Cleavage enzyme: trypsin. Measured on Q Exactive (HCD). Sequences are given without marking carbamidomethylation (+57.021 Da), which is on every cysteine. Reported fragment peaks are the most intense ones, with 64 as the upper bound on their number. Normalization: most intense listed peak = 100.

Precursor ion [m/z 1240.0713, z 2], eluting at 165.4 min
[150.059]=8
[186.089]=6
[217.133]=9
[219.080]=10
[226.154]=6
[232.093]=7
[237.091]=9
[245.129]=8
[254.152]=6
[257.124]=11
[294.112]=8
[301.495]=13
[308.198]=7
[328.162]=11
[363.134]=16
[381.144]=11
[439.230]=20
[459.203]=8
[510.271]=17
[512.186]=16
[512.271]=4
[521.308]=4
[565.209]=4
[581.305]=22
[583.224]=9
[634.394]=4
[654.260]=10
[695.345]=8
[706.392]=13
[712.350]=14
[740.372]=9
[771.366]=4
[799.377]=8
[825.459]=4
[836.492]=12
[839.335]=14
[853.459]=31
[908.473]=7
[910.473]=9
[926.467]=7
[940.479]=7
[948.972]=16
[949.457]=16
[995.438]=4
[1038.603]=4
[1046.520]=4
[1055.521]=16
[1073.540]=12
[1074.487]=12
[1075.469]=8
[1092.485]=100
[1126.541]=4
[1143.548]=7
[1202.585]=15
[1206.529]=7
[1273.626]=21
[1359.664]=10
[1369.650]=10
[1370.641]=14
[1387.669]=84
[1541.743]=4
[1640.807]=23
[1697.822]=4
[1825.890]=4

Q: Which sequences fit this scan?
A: FPPLGGGGGIGYEANPGVGQAAMSGSM
Probability: 98%

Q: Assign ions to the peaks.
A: 150.059 [y1]; 237.091 [y2]; 294.112 [y3]; 381.144 [y4]; 512.186 [y5]; 583.224 [y6]; 654.260 [y7]; 839.335 [y9]; 995.438 [y11]; 1092.485 [y12]; 1206.529 [y13]; 245.129 [b2]; 740.372 [b9]; 853.459 [b10]; 910.473 [b11]; 1073.540 [b12]; 1202.585 [b13]; 1273.626 [b14]; 1387.669 [b15]; 1541.743 [b17]; 1640.807 [b18]; 1697.822 [b19]; 1825.890 [b20]; 219.080 [y2-H2O]; 363.134 [y4-H2O]; 565.209 [y6-H2O]; 1369.650 [b15-H2O]; 1370.641 [b15-NH3]; 217.133 [a2]; 825.459 [a10]; 1359.664 [a15]; 186.089 [int(AN)]; 232.093 [int(SGS)]; 254.152 [int(PGV)]; 257.124 [int(GQA)]; 308.198 [int(PPL)]; 328.162 [int(GQAA)]; 439.230 [int(PGVGQ)]; 510.271 [int(PGVGQA)]

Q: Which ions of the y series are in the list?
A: y1, y2, y3, y4, y5, y6, y7, y9, y11, y12 and y13.